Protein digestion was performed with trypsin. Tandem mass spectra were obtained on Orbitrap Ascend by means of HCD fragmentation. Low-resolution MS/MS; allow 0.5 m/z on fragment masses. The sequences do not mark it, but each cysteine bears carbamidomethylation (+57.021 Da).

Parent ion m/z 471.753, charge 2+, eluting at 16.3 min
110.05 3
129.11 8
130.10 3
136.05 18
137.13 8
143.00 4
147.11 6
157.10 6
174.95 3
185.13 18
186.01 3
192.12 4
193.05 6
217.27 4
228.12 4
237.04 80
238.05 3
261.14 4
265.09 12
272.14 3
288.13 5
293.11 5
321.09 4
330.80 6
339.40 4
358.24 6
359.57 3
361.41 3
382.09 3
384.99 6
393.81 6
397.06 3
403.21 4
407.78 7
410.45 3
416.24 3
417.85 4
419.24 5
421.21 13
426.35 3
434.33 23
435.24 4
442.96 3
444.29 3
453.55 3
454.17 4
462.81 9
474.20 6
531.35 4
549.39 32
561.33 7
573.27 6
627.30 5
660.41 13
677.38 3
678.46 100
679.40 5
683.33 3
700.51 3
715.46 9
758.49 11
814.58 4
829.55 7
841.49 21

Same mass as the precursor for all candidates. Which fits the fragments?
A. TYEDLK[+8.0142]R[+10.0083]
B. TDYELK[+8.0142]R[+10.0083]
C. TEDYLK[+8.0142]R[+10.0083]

TYEDLK[+8.0142]R[+10.0083], option A. b and y ions matched: 11 for A, 7 for B and 6 for C.

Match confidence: 99%
Ion assignments: immonium Y (136.05), y1 (185.13), a2 (237.04), b2 (265.09), y6(2+) (421.21), y3 (434.33), y3 13C (435.24), parent-H2O(2+) (462.81), y4-H2O (531.35), y4 (549.39), y5-H2O (660.41), y5 (678.46), y5 13C (679.40), b6 (758.49), y6 (841.49)